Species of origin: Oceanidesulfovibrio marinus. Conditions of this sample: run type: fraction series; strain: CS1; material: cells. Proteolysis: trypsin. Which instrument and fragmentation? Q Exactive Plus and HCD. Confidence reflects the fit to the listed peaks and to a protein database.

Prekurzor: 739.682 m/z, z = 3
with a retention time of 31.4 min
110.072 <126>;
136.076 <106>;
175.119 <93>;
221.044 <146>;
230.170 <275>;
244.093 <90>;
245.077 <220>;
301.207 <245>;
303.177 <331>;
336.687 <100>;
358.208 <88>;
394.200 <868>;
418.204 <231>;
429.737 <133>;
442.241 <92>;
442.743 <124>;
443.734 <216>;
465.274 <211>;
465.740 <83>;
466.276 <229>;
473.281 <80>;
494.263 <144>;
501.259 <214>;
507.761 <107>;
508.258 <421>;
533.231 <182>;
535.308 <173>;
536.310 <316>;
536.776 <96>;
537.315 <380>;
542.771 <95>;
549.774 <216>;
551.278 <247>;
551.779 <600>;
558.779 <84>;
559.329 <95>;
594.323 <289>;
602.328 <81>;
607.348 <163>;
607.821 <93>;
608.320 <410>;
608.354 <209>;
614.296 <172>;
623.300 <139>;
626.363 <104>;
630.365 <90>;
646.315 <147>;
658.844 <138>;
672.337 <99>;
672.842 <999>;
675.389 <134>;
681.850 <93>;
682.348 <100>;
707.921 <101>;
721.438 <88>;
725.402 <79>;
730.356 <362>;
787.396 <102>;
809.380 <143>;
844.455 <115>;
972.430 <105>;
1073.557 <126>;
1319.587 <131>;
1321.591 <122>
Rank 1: [+229.1629]-FTGHDVETEYYLN[+0.9840]DAGR, 99%
PTMs: a TMT 6/10/11-plex tag on the N-terminus and deamidation on N13
Chemical formula: C95[13C]4H142N23[15N]O34
Intensity explained: 34%
Backbone bonds with an ion: 13 of 16
Protein: Arginine--tRNA ligase (argS, A0ABX6NAA8)
Position in protein: 150-166
Organism: Oceanidesulfovibrio marinus
Ions assigned:
110.072 <126> <immonium H>;
136.076 <106> <immonium Y>;
175.119 <93> <y1>;
221.044 <146> <?>;
230.170 <275> <tag ion>;
244.093 <90> <int(DAG)>;
245.077 <220> <?>;
301.207 <245> <?>;
303.177 <331> <y3>;
336.687 <100> <b4²⁺>;
358.208 <88> <?>;
394.200 <868> <b5²⁺>;
418.204 <231> <y4>;
429.737 <133> <?>;
442.241 <92> <?>;
442.743 <124> <?>;
443.734 <216> <b6²⁺>;
465.274 <211> <?>;
465.740 <83> <?>;
466.276 <229> <?>;
473.281 <80> <?>;
494.263 <144> <?>;
501.259 <214> <?>;
507.761 <107> <?>;
508.258 <421> <b7²⁺>;
533.231 <182> <y5>;
535.308 <173> <b3>;
536.310 <316> <?>;
536.776 <96> <?>;
537.315 <380> <?>;
542.771 <95> <?>;
549.774 <216> <b8-H2O²⁺>;
551.278 <247> <?>;
551.779 <600> <?>;
558.779 <84> <b8²⁺>;
559.329 <95> <?>;
594.323 <289> <?>;
602.328 <81> <?>;
607.348 <163> <?>;
607.821 <93> <?>;
608.320 <410> <?>;
608.354 <209> <?>;
614.296 <172> <b9-H2O²⁺>;
623.300 <139> <b9²⁺>;
626.363 <104> <?>;
630.365 <90> <?>;
646.315 <147> <y6>;
658.844 <138> <?>;
672.337 <99> <?>;
672.842 <999> <?>;
675.389 <134> <?>;
681.850 <93> <?>;
682.348 <100> <?>;
707.921 <101> <?>;
721.438 <88> <?>;
725.402 <79> <?>;
730.356 <362> <?>;
787.396 <102> <b5>;
809.380 <143> <y7>;
844.455 <115> <?>;
972.430 <105> <?>;
1073.557 <126> <?>;
1319.587 <131> <?>;
1321.591 <122> <?>